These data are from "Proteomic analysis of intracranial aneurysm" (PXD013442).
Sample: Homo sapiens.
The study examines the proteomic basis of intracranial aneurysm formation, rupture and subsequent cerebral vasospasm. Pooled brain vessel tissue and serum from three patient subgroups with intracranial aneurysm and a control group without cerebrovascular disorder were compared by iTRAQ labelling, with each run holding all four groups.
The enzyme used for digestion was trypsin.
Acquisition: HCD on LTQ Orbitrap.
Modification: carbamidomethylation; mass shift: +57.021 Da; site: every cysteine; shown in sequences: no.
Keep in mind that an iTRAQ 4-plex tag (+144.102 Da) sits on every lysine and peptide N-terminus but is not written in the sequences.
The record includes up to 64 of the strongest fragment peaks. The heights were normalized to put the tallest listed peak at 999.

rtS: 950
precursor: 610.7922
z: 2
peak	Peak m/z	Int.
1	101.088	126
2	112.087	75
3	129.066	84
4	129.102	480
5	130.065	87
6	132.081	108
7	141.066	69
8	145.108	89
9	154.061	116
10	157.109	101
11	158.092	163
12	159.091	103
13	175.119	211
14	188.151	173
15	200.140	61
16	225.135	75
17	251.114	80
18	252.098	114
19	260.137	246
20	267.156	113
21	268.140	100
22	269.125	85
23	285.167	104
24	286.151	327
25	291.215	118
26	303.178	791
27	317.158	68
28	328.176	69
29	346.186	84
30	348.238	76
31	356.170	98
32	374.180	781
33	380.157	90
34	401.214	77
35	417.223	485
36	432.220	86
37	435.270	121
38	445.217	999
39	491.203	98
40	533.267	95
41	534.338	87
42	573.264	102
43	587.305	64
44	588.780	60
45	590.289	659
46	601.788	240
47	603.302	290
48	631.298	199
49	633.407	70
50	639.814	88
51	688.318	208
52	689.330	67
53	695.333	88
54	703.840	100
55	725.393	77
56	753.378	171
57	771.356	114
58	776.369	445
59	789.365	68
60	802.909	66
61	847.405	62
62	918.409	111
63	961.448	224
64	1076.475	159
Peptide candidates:
#1 DGGAWGTEQR (confidence 99%)
Monoisotopic mass: 1219.5703 Da; Explained intensity: 69%; Cleavages seen: 9 of 9; Taxon: Homo sapiens; Stretches of unproven order: none
Fragment ions:
* 445.22 = b4
* 303.18 = y2
* 374.18 = b3
* 590.29 = y5
* 417.22 = a4
* 776.37 = y6
* 286.15 = y2-NH3
* 603.30 = a5
* 260.14 = b1
* 601.79 = precursor-H2O++
* 961.45 = y9
* 175.12 = y1
* 688.32 = b6
* 631.30 = b5
* 158.09 = y1-NH3
* 771.36 = b7-H2O
* 918.41 = b8
* 285.17 = y2-H2O
* 159.09 = Imm-W
* 573.26 = y5-NH3
* 157.11 = y1-H2O
* 356.17 = b3-H2O
* 533.27 = y4
* 145.11 = tag ion
* 432.22 = y3
* 129.07 = GA internal
* 346.19 = a3
* 112.09 = Imm-R-NH3
* 317.16 = b2
* 789.37 = b7
* 847.41 = y7